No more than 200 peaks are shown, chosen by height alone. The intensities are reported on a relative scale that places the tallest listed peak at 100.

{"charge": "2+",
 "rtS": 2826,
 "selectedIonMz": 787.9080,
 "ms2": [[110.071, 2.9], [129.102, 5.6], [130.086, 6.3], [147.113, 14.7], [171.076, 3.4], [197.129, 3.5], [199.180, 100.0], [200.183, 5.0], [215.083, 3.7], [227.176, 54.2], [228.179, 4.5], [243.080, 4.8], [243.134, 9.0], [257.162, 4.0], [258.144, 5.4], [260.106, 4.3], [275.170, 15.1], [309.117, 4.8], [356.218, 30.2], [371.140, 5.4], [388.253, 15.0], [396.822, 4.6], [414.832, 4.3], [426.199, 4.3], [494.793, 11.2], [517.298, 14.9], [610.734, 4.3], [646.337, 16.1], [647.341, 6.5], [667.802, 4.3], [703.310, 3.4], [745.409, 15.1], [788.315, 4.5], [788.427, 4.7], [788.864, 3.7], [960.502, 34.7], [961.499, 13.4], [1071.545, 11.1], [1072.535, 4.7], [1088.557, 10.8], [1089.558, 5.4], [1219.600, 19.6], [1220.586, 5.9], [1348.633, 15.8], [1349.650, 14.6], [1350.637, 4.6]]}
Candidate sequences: {"LIEMQSQVEELQK": "99%"}
PTMs: none
Chemical formula: C67H115N17O24S
Theoretical neutral mass: 1573.8022 Da
Intensity explained: 78%
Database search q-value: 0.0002
Order not shown by the fragments: S6-Q7
Labelled peaks: y1-H2O (129.102); y1-NH3 (130.086); y1 (147.113); a2 (199.180); a2 isotope (200.183); b2 (227.176); b2 isotope (228.179); internal IE (243.134); y2-H2O (257.162); y2-NH3 (258.144); internal MQ (260.106); y2 (275.170); b3 (356.218); y3 (388.253); y4 (517.298); y5 (646.337); y5 isotope (647.341); y6 (745.409); y8 (960.502); y8 isotope (961.499); y9 (1088.557); y9 isotope (1089.558); y10 (1219.600); y11 (1348.633)

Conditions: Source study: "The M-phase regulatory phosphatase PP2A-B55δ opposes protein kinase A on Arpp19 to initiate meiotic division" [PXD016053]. In terms of species, the sample is from Xenopus laevis. Protein cleavage by trypsin. The experiment used Q Exactive Plus as its mass spectrometer.